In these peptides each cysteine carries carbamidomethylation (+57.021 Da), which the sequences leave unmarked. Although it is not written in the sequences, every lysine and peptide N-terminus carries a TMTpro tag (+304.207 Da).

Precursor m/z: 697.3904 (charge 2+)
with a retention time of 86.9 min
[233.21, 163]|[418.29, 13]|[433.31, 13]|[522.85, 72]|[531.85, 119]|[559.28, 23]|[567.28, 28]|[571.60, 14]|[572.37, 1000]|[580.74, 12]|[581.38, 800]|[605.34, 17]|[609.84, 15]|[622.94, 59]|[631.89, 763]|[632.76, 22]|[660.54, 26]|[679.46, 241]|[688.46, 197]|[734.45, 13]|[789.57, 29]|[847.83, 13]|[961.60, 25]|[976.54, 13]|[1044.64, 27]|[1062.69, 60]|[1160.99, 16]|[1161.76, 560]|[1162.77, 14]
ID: IEIEGDTVTL
Probability: 0.99
Calculated mass: 1392.7673 Da
Backbone bonds with an ion: 5 of 9
Residues the ladder does not order: I1-I3, G5-D6, T9-L10
Labelled peaks:
y2	233.21
y4	433.31
b3	660.54
b4	789.57
b6	961.60
b7	1062.69
b8	1161.76
b7-H2O	1044.64
parent-H2O++	688.46
b8 M+1	1162.77

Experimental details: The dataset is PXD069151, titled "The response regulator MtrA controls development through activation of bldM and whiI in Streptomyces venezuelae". Species sampled: Streptomyces venezuelae. Experimental condition: strain: NRRL B-65442; material: mycelium from agar colonies; time: 5 days; mixed channels: wild type and mtrA deletion, each on MYM agar and R2YE agar; genome: NZ_CP018074.1. Peptides were generated by digestion with trypsin. Measured on Orbitrap Eclipse (CID). The fragment scans are low resolution (about ±0.5 m/z).